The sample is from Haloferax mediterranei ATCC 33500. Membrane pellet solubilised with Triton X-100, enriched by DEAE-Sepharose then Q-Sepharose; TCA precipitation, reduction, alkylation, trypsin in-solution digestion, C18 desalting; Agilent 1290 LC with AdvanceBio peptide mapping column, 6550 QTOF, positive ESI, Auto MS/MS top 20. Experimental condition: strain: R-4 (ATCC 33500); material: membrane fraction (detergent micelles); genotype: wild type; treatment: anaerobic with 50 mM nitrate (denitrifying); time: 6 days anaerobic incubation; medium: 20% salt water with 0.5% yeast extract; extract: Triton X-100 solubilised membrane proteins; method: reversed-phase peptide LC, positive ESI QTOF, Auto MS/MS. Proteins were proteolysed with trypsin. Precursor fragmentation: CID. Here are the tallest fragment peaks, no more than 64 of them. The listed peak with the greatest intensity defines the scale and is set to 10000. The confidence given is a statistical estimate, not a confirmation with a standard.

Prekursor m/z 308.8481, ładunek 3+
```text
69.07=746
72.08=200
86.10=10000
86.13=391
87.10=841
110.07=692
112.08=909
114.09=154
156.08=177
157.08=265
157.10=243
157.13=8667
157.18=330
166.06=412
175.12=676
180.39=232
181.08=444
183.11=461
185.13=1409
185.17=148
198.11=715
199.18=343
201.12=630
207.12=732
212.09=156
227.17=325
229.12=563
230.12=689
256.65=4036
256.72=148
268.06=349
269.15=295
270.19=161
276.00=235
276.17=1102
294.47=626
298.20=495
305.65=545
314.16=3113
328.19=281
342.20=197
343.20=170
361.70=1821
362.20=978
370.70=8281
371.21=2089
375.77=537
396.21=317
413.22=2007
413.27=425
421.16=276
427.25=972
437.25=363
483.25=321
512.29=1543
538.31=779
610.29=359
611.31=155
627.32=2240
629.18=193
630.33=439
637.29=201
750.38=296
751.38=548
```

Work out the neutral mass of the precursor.
The calculation (m/z − 1.00728) × 3 returns 923.522 Da.

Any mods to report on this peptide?
No, there is none to report.

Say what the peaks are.
72.08 is imm(V), 86.10 is imm(L/I), 87.10 is imm(L/I) isotope, 110.07 is imm(H), 157.13 is a2+, 175.12 is y1+, 185.13 is b2+, 201.12 is int LD-CO, 207.12 is y3++, 227.17 is int IL, 229.12 is int LD, 256.65 is y4++, 276.17 is y2+, 305.65 is y5-NH3++, 314.16 is y5++, 342.20 is int ILD, 361.70 is y6-H2O++, 370.70 is y6++, 413.22 is y3+, 427.25 is y7++, 512.29 is y4+, 610.29 is y5-NH3+, 627.32 is y5+

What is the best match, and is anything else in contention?
AILDVHTR
Confidence in the match: 99%

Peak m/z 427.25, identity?
The peak at m/z 427.25 is y7++: the last 7 residues (ILDVHTR), charge 2+.